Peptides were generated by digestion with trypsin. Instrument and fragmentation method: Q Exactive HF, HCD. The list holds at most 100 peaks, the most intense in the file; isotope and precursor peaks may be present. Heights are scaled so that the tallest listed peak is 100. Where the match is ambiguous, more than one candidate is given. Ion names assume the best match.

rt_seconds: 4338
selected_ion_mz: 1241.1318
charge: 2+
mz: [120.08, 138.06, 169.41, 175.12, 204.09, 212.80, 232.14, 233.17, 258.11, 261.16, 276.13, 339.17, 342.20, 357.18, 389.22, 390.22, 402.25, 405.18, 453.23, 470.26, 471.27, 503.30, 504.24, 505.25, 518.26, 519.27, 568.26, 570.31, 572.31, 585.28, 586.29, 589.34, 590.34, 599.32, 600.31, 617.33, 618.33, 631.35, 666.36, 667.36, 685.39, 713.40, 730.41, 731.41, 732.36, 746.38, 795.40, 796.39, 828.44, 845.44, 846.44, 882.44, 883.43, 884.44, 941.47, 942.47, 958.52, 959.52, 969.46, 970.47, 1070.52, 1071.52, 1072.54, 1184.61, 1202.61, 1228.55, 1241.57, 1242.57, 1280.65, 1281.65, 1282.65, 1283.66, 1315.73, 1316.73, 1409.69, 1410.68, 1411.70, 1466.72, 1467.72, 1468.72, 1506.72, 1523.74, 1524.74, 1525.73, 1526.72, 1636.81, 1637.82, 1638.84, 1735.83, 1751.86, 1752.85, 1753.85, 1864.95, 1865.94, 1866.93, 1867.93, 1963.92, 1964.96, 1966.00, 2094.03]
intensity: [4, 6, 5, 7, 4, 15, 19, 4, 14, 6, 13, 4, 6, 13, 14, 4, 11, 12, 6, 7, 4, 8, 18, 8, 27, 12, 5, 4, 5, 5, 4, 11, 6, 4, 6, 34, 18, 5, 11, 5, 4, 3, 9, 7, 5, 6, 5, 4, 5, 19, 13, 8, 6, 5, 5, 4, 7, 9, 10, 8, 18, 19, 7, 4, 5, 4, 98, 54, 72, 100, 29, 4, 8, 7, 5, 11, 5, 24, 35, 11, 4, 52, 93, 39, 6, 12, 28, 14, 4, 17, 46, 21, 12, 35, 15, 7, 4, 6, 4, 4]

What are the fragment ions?
- 1281.65: b12-NH3
- 1524.74: y15 iso1
- 1280.65: y12
- 1523.74: y15
- 1525.73: y15 iso2
- 1467.72: y14 iso1
- 617.33: b5
- 1282.65: b12-NH3 iso1
- 518.26: b4
- 1466.72: y14
- 1071.52: y10 iso1
- 845.44: b7
- 232.14: y2
- 1070.52: y10
- 618.33: b5 iso1
- 1751.86: y17
- 389.22: b3
- 258.11: internal QE
- 846.44: b7 iso1
- 276.13: internal FQ
- 357.18: internal QEV
- 1864.95: y18
- 519.27: b4 iso1
- 405.18: internal FQE
- 1636.81: y16
- 1468.72: y14 iso2
- 589.34: a5
- 402.25: y4
- 666.36: y6
- 969.46: y9
- 730.41: b6
- 959.52: b8 iso1
- 503.30: y5
- 970.47: y9 iso1
- 882.44: y8
- 958.52: b8
- 731.41: b6 iso1
- 175.12: y1
- 470.26: internal QEVI
- 883.43: y8 iso1
- 261.16: b2
- 1526.72: y15 iso3
- 590.34: a5 iso1
- 342.20: internal EVI
- 600.31: b5-NH3
- 1409.69: y13
- 795.40: y7
- 667.36: y6 iso1
- 884.44: y8 iso2
- 1283.66: b12-NH3 iso2
- 1184.61: y22^2
- 120.08: Imm-F
- 233.17: a2
- 471.27: internal QEVI iso1
- 390.22: b3 iso1
- 599.32: b5-H2O
- 339.17: internal QEV-H2O
- 1506.72: y15-NH3
- 713.40: b6-NH3

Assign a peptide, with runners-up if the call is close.
IFQEVIDLGGEPITSSEYTGIGR - near certain